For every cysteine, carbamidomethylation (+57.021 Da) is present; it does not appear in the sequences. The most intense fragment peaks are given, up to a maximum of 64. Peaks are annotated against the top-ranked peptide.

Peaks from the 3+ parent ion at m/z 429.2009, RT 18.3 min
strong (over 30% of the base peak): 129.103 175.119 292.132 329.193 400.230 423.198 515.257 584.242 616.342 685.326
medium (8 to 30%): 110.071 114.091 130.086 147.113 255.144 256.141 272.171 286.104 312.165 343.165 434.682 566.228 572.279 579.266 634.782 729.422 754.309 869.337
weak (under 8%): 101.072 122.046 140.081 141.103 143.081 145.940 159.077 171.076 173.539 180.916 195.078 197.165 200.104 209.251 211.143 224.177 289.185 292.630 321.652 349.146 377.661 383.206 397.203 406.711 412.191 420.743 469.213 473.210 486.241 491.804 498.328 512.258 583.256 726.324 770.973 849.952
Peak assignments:
175.119,y1 +R
272.171,y2 +P
329.193,y3 +G
400.230,y4 +A
515.257,y5 +D
572.279,y6 +G
685.326,y7 +P(ox)
343.165,y7²⁺
579.266,y12²⁺
486.241,b5
255.144,y2-NH3
312.165,y3-NH3
383.206,y4-NH3
412.191,b4-NH3
469.213,b5-NH3
583.256,b6-H2O
584.242,b6-NH3
292.132,b6-H2O²⁺
349.146,b7-NH3²⁺
754.309,b8-NH3
377.661,b8-NH3²⁺
869.337,b9-NH3
434.682,b9-H2O²⁺
101.072,a1
423.198,precursor-H2O³⁺
143.081,P(ox)G-CO internal
171.076,P(ox)G internal
286.104,GDP(ox) internal
Call: QGSRGDP(ox)GDAGPR
Confidence: 90%
Competing matches: none in contention
PTMs: oxidation on P7
Elemental formula: C49H80N20O21
Precursor error: +0.1 ppm
Source protein: Collagen alpha-2(VI) chain (COL6A2, P12110)
Position in protein: 486-498
Organism: Homo sapiens
Measured neutral mass: 1284.581 Da

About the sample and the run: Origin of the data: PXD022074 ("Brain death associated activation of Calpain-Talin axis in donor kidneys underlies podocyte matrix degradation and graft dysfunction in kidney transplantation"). The sample was prepared from Homo sapiens. Biopsies homogenised in RIPA with inhibitors; pools of five per outcome separated by SDS-PAGE, lanes cut into horizontal slices, in-gel reduction, alkylation and trypsin digestion; nano-UHPLC-MS/MS on Q Exactive HF, label-free. Recorded for this sample: run type: fraction series; material: kidney cortex biopsy, pooled; fraction: gel slice 06. enzyme=trypsin. The instrument used was Q Exactive HF.